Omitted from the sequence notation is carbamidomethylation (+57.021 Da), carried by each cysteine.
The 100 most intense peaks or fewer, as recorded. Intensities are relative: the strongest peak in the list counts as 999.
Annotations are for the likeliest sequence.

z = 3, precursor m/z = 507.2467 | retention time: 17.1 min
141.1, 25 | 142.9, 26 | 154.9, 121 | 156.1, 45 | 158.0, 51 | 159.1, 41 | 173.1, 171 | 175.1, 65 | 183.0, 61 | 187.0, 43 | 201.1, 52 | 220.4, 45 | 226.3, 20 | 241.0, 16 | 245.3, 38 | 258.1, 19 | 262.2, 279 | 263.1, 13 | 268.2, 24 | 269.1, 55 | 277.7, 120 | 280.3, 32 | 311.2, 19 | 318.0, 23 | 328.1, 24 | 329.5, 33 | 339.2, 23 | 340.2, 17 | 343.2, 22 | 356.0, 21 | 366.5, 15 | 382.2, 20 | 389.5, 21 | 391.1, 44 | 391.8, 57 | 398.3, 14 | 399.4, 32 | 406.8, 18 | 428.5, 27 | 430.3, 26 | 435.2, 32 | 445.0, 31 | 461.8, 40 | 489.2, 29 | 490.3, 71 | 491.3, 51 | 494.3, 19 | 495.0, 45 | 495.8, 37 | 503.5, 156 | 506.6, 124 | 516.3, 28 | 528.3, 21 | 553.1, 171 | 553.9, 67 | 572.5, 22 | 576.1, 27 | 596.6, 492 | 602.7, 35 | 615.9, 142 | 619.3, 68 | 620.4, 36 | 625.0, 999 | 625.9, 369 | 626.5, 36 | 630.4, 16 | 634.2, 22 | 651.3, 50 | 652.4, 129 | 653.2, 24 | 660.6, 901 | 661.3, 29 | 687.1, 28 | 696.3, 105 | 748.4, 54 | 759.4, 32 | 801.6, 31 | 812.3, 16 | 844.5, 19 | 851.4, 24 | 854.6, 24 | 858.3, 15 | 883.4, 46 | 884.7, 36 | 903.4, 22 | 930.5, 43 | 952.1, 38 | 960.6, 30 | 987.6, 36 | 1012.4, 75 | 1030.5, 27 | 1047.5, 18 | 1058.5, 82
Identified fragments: 175.1 [y1 +R] | 262.2 [y2 +S] | 490.3 [y4 +VE] | 619.3 [y5 +E] | 748.4 [y6 +E] | 503.5 [y8++ +RT] | 553.1 [y9++ +V] | 596.6 [y10++ +S] | 625.0 [y11++ +G] | 660.6 [y12++ +A] | 696.3 [y13++ +A] | 201.1 [b2 +EA] | 1030.5 [b10] | 615.9 [y11-H2O++] | 883.4 [b9-H2O] | 173.1 [a2] | 620.4 [y5 M+1]
Match: EAAGSVRTEEVESR (confident)
Modifications: none; Elemental formula: C60H102N20O26; Error: -6.0 ppm; Intensity explained: 55%; Bond coverage: 11 of 13; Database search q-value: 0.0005; Source protein: G patch domain-containing protein 4 (GPATCH4, Q5T3I0); Residues: 314-327; Species: Homo sapiens; Observed mass: 1518.718 Da

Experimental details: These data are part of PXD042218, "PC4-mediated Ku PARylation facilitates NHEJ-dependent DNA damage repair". The sample was prepared from Homo sapiens. Conditions of this sample: strain: Huh7; material: cell lysate; treatment: immunoprecipitation with anti-PC4 antibody; extract: anti-PC4 immunoprecipitate. Protein digestion was performed with trypsin. Acquired on Orbitrap Fusion with HCD. Low-resolution MS/MS; allow 0.5 m/z on fragment masses.